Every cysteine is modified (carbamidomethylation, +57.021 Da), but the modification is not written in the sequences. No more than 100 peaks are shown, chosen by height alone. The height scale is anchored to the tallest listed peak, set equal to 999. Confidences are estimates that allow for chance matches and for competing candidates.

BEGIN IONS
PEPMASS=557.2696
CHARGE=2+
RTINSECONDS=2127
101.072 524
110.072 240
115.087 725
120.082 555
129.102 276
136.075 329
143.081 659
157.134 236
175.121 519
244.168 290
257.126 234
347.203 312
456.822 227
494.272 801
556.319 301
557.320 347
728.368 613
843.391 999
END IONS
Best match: AAQDSFFTAR (prob. 99%)
Mods: none | Elemental formula: C49H72N14O16 | Calculated monoisotopic mass: 1112.5251 Da | Precursor mass error: -0.4 ppm | Bonds covered: 6 of 9 | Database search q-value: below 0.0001 | Measured neutral mass: 1112.525 Da | Order not shown by the fragments: S5-F6, T8-A9
Labelled peaks:
imm(Q)	101.072
a2	115.087
imm(F)	120.082
b2	143.081
y1	175.121
y3	347.203
y4	494.272
y6	728.368
y7	843.391

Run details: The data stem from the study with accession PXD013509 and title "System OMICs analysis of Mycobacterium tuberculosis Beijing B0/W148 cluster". Species: Mycobacterium tuberculosis. The sample: material: cells; medium: Middlebrook 7H9 with OADC; extract: whole-cell lysate, in-gel trypsin digest. The proteins were cleaved with trypsin. Measured on Q Exactive.